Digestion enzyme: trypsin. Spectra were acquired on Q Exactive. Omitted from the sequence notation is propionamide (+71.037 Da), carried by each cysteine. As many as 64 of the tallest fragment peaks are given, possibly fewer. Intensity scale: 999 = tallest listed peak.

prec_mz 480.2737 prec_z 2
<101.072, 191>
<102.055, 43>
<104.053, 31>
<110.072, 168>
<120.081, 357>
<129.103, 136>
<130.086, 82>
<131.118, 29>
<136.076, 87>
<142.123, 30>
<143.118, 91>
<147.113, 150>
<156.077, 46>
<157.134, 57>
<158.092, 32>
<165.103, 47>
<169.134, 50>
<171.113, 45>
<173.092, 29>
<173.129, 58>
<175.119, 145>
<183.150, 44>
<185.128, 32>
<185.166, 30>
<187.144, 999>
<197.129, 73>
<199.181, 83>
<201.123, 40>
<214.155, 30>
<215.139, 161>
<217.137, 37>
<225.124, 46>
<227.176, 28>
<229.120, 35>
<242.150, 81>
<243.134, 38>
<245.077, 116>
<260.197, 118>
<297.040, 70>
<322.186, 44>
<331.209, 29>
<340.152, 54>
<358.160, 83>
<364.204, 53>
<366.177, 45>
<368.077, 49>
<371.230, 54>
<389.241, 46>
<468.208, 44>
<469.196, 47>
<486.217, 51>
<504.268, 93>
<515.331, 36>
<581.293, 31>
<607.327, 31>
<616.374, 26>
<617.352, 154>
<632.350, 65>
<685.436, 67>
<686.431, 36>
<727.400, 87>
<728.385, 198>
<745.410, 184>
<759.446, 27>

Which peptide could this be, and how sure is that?
TLQLDELK
How sure: 99%
Close rivals: none close

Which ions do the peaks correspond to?
147.113 y1 +K, 260.197 y2 +L, 389.241 y3 +E, 504.268 y4 +D, 617.352 y5 +L, 745.410 y6 +Q, 215.139 b2 +TL, 129.103 y1-H2O, 130.086 y1-NH3, 371.230 y3-H2O, 727.400 y6-H2O, 728.385 y6-NH3, 364.204 y6-H2O^2+, 197.129 b2-H2O, 187.144 a2, 201.123 internal LD-CO, 214.155 internal LQ-CO, 225.124 internal EL-H2O, 229.120 internal LD, 242.150 internal LQ, 243.134 internal EL, 245.077 internal DE, 340.152 internal LDE-H2O, 358.160 internal LDE, 486.217 internal QLDE, 101.072 imm Q, 102.055 imm E

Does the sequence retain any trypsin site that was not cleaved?
None.

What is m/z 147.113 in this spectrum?
It is y1 at m/z 147.113: the last residue (K), charge 1+.

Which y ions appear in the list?
y1, y2, y3, y4, y5 and y6.